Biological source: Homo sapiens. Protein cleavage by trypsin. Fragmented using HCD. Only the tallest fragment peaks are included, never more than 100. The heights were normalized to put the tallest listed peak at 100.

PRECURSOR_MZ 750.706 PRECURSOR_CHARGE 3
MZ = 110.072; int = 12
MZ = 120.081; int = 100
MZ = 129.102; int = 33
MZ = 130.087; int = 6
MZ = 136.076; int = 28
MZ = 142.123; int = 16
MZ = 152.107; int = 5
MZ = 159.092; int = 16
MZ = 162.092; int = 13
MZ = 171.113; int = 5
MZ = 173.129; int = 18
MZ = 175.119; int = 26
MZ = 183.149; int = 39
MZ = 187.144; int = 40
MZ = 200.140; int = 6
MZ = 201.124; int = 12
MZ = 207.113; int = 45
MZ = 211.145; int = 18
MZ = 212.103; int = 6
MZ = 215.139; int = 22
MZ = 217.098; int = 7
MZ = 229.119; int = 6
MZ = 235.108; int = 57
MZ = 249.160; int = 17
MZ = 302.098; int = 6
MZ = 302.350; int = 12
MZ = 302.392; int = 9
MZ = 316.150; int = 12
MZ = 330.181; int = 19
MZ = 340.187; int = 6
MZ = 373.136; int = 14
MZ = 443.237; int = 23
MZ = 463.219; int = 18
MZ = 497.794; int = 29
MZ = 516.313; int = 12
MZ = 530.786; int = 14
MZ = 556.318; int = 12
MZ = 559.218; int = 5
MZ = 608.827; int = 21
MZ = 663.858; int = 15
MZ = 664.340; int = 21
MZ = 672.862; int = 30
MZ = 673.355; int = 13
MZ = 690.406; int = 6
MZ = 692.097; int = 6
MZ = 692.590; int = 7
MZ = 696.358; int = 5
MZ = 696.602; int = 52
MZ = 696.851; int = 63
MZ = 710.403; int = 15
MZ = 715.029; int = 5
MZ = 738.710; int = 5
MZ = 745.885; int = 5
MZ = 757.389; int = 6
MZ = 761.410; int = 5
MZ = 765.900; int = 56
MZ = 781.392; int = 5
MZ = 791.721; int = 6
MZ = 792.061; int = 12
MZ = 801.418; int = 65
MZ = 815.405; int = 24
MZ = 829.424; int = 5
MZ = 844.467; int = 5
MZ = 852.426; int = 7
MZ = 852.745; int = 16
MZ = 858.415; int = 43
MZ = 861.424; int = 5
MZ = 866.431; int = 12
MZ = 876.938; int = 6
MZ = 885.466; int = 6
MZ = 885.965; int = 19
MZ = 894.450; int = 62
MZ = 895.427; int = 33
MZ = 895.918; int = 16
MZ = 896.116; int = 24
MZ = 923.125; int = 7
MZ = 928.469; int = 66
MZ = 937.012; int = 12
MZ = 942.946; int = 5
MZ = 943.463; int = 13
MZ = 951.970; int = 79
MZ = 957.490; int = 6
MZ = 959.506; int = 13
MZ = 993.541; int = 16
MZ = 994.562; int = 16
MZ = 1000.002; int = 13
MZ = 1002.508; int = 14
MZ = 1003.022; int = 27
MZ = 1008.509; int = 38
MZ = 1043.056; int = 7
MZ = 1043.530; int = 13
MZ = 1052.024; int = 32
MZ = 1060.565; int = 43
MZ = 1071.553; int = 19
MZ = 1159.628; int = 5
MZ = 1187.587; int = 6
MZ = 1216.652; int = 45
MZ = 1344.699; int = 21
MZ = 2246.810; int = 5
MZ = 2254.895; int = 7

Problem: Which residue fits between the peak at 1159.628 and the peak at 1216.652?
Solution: The gap amounts to 57.024; the matching residue is glycine (G) at residue mass 57.021.

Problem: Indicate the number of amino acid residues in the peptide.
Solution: Residues: 20.

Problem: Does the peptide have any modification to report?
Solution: Negative.

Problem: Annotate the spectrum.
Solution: 175.119 y1 +R; 516.313 y4 +ELV; 1060.565 y9; 530.786 y9^2; 1159.628 y10 +V; 1216.652 y11 +G; 608.827 y11^2; 672.862 y12^2 +Q; 765.900 y13^2 +W; 801.418 y14^2 +A; 894.450 y16^2 +GE; 951.970 y17^2 +D; 1008.509 y18^2 +L; 1052.024 y19^2 +S; 235.108 b2 +FS; 463.219 b4 +LD; 1043.530 y9-NH3; 663.858 y12-H2O^2; 664.340 y12-NH3^2; 757.389 y13-NH3^2; 1000.002 y18-NH3^2; 217.098 b2-H2O; 330.181 b3-H2O; 207.113 a2; 173.129 int. SL-CO; 200.140 int. AK; 201.124 int. SL; 229.119 int. LD; 302.098 int. DGE; 316.150 int. SLD; 373.136 int. DGEA; 120.081 imm F; 159.092 imm W

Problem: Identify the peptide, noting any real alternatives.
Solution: FSLDGEAWQGVSEEAKELVR, 0.99

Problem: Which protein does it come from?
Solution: Ribosomal protein S6 kinase alpha-4 (RPS6KA4, O75676), residues 633 to 652.

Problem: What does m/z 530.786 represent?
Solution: That peak, m/z 530.786, is y9^2: the last 9 residues (SEEAKELVR), charge 2+.